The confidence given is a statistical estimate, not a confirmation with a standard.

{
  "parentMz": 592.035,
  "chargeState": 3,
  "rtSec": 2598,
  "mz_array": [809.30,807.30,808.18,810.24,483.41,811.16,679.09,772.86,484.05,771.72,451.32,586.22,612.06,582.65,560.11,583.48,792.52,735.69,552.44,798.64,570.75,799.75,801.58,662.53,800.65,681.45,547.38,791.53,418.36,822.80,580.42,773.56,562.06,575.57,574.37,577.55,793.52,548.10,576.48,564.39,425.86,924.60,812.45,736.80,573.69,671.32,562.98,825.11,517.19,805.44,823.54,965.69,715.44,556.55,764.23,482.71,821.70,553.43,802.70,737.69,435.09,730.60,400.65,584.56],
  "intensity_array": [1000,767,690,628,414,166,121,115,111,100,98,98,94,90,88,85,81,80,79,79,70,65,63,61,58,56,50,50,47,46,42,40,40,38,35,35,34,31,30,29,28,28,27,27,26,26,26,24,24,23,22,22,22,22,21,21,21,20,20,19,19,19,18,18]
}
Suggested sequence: (+304.21)-LK(+304.21)DQETK(+304.21)
Assignment confidence: 0.98
Modifications: a TMTpro tag on the N-terminus, a TMTpro tag on K2 and a TMTpro tag on K7
Backbone bonds with an ion: 6 of 6
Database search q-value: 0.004
From protein: Peptidyl-prolyl cis-trans isomerase FKBP9 (Fkbp9, Q66H94)
Residues: 560-566
Taxon: Rattus norvegicus
Order not shown by the fragments: none
Peak annotations: y4 = 809.30, y4 iso1 = 810.24, b3(2+) = 483.41, y6(2+) = 679.09, y1 = 451.32, precursor-18(3+) = 586.22, b5(2+) = 612.06, y4-17 = 792.52, y2 = 552.44, y3 = 681.45, b1 = 418.36, y4-17 iso1 = 793.52, y5 = 924.60, b3 = 965.69, y2 iso1 = 553.43

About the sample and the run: The sample analysed here came from Rattus norvegicus. Recorded for this sample: material: neurointermediate lobe of pituitary; strain: Sprague Dawley; fraction: 10. The peptides result from digestion with trypsin. Acquired on Orbitrap Fusion Lumos with CID. Expect fragment mass errors of up to 0.5 m/z.